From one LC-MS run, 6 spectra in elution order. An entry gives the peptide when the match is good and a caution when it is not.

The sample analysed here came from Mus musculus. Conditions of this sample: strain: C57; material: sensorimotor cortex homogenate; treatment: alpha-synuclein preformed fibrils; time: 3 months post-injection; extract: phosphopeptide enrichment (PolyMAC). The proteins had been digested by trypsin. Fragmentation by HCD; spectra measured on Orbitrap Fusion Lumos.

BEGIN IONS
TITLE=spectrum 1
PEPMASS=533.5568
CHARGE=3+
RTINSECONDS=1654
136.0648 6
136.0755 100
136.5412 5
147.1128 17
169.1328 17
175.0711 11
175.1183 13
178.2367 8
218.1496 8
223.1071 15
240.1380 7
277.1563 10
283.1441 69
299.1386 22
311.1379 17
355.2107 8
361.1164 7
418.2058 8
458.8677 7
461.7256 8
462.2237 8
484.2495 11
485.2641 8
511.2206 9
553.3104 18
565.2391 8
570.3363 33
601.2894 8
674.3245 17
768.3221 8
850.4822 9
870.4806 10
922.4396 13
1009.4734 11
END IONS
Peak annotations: y1 +K (147.1128) | y2 +A (218.1496) | y3 +H (355.2107) | y5 +PT (553.3104) | y5++ (277.1563) | b2 +FY (311.1379) | a2 (283.1441) | int(SS) (175.0711) | Y immonium (136.0755)
Plausible peptides:
  FYYSSGSSS(ph)PTHAK - less likely, 30%
  FYYSSGS(ph)SSPTHAK - less likely, 15%
  FYYSSGSS(ph)SPTHAK - less likely, 10%
  FYYSS(ph)GSSSPTHAK - less likely, 10%
The site of the modification is ambiguous.
Observed mass: 1597.649 Da

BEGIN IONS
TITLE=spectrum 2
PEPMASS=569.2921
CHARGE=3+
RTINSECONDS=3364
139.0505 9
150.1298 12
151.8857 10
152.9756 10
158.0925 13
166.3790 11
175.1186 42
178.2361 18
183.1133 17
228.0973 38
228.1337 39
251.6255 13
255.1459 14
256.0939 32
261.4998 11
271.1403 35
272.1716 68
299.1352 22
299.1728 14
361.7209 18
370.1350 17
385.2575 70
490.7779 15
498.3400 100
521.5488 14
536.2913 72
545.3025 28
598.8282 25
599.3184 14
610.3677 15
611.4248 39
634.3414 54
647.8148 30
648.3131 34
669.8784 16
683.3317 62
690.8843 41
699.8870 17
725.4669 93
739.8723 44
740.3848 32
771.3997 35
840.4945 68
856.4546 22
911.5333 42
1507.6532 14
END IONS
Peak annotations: y1 +R (175.1186) | y5 (545.3025) | y7 +PE (771.3997) | y11++ (647.8148) | y12++ +A (683.3317) | y13++ +L (739.8723) | b3 +AGV (228.1337) | y1-NH3 (158.0925) | y11-H3PO4++ (598.8282) | y12-H3PO4++ (634.3414) | y13-H3PO4++ (690.8843) | y11++ isotope (648.3131)
Plausible peptides:
  AGVLASLRS(ph)PEAEAVR - more likely than not, 75%
  AGVLAS(ph)LRSPEAEAVR - less likely, 10%
The site of the modification is ambiguous.
Observed mass: 1704.854 Da

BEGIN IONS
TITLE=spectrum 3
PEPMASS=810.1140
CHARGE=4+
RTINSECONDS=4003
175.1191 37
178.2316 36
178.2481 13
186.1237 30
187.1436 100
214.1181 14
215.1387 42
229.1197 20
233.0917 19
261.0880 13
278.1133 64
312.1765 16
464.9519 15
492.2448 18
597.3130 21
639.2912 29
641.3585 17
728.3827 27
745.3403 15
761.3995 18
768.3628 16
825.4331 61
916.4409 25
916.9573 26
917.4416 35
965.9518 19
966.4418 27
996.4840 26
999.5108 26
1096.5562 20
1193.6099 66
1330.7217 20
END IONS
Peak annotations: y1 +R (175.1191) | y2 +H (312.1765) | y5 +MVV (641.3585) | y6 +S (728.3827) | y7 +P (825.4331) | y9 +SS (999.5108) | y10 +P (1096.5562) | y11 +P (1193.6099) | y11++ (597.3130) | b2 +TL (215.1387) | b4 +YN (492.2448) | y13-H2O++ (745.3403) | y17-H3PO4++ (916.4409) | a2 (187.1436) | int(NV-CO) (186.1237) | int(NV) (214.1181) | int(VE) (229.1197) | int(YN) (278.1133)
Plausible peptides:
  TLYNVEEEDNTPSTHFS(ph)PPSSPSMVVHR - about even, 55%
  TLYNVEEEDNTPS(ph)THFSPPSSPSMVVHR - less likely, 20%
  TLYNVEEEDNT(ph)PSTHFSPPSSPSMVVHR - less likely, 10%
  TLYNVEEEDNTPST(ph)HFSPPSSPSMVVHR - less likely, 5%
The site of the modification is ambiguous.
Observed mass: 3236.427 Da

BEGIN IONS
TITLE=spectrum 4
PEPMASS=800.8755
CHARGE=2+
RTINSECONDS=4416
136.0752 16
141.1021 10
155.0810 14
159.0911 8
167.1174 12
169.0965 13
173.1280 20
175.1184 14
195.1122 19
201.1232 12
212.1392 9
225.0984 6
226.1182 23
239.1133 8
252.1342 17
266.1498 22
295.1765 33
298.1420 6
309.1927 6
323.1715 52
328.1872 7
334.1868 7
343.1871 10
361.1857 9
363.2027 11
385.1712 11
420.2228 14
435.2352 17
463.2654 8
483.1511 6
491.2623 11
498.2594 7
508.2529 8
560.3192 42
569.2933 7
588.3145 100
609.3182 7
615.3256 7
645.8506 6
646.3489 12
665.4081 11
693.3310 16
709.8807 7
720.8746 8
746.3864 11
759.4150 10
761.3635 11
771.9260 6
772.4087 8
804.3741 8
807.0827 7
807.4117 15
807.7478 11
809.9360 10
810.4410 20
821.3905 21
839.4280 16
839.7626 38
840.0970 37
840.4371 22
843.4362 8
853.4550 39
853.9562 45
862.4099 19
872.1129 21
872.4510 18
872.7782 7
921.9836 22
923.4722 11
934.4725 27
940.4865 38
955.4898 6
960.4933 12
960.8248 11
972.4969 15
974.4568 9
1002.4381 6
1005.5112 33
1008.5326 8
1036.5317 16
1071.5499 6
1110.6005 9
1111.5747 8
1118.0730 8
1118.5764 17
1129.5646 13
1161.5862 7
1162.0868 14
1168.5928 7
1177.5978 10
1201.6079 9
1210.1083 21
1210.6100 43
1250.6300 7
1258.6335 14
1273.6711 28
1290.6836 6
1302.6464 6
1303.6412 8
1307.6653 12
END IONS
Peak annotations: y1 +R (175.1184) | y3 +GE (361.1857) | y4 +F (508.2529) | y6 +NA (693.3310) | y7 +Q (821.3905) | y8 +L (934.4725) | y9 +A (1005.5112) | b2 +TV (201.1232) | b4 +S(ph)D (483.1511) | y7-NH3 (804.3741) | y12-H3PO4 (1302.6464) | b4-H3PO4 (385.1712) | b5-H3PO4 (498.2594) | b6-H3PO4 (569.2933) | b8-H3PO4 (810.4410) | a2 (173.1280) | y12-H3PO4 isotope (1303.6412)
Plausible peptides:
  TVS(ph)DLALQNAFGER - highly likely, 85%
  T(ph)VSDLALQNAFGER - less likely, 15%
The site of the modification is ambiguous.
Mods: phosphorylation on S3 | Error: +4.4 ppm | Observed mass: 1599.736 Da

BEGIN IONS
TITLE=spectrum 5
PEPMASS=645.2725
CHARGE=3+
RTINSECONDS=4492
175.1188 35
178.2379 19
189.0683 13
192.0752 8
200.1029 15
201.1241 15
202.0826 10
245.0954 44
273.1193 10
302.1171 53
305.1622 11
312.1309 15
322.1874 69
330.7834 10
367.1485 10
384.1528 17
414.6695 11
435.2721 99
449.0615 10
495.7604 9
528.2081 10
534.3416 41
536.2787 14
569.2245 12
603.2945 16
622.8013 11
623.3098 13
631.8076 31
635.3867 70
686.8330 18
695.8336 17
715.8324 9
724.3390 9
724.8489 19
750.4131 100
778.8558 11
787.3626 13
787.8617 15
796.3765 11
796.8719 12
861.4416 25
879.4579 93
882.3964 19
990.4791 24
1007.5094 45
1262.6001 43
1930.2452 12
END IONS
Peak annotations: y1 +R (175.1188) | y2 +F (322.1874) | y3 +L (435.2721) | y4 +V (534.3416) | y5 +T (635.3867) | y6 +D (750.4131) | y7 +E (879.4579) | y8 +Q (1007.5094) | b2 +(ac)-AM (245.0954) | b3 +G (302.1171) | y2-NH3 (305.1622) | y7-H2O (861.4416) | y10-H3PO4++ (603.2945) | y11-H3PO4 (1262.6001) | y11-H3PO4++ (631.8076) | y13-H3PO4++ (695.8336) | y14-H3PO4++ (724.3390) | y16-H3PO4++ (796.3765) | int(MG) (189.0683) | int(TV) (201.1241) | int(GSG) (202.0826) | int(SGGA) (273.1193) | y16-H3PO4++ isotope (796.8719)
Plausible peptides:
  (ac)-AMGSGGAGS(ph)EQEDTVLFR - almost certain, 99%
Mods: acetylation on the N-terminus and phosphorylation on S9 | Error: +1.7 ppm | Observed mass: 1932.796 Da

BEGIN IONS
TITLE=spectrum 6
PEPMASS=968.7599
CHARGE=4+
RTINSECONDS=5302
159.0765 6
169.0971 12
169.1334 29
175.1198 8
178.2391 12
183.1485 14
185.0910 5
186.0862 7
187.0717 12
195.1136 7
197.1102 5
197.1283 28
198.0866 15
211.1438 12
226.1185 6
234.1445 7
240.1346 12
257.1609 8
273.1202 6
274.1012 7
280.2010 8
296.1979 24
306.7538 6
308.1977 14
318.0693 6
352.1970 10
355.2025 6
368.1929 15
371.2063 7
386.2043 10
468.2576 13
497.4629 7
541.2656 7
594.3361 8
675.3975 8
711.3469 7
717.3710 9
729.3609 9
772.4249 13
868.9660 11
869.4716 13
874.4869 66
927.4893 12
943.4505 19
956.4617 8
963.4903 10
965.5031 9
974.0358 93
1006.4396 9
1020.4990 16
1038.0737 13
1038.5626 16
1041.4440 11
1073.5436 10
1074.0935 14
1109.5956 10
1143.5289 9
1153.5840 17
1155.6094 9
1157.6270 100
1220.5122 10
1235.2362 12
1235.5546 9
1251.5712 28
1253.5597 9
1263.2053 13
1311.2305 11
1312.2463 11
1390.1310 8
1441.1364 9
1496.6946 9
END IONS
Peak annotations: y1 +R (175.1198) | y5 (594.3361) | y16++ (868.9660) | y18++ +PL (974.0358) | y19++ +Q (1038.0737) | y22++ +PAA (1157.6270) | y25++ +PPL (1311.2305) | y25+++ (874.4869) | b2 +LP (211.1438) | b3 +P (308.1977) | b11 (1251.5712) | y3-NH3 (352.1970) | b9-H3PO4 (927.4893) | b11-H3PO4 (1153.5840) | a2 (183.1485) | a3 (280.2010) | int(SA) (159.0765) | int(PA) (169.0971) | int(VP-CO) (169.1334) | int(PP) (195.1136) | int(VP) (197.1283) | int(QP) (226.1185) | int(PAA) (240.1346) | int(PAAQ) (368.1929) | y16++ isotope (869.4716)
Plausible peptides:
  LPPPPDQLS(ph)PEPPLPAAQPLTSASTLTRPEVPQPPR - highly likely, 90%
Mods: phosphorylation on S9 | Error: +4.7 ppm | Observed mass: 3871.010 Da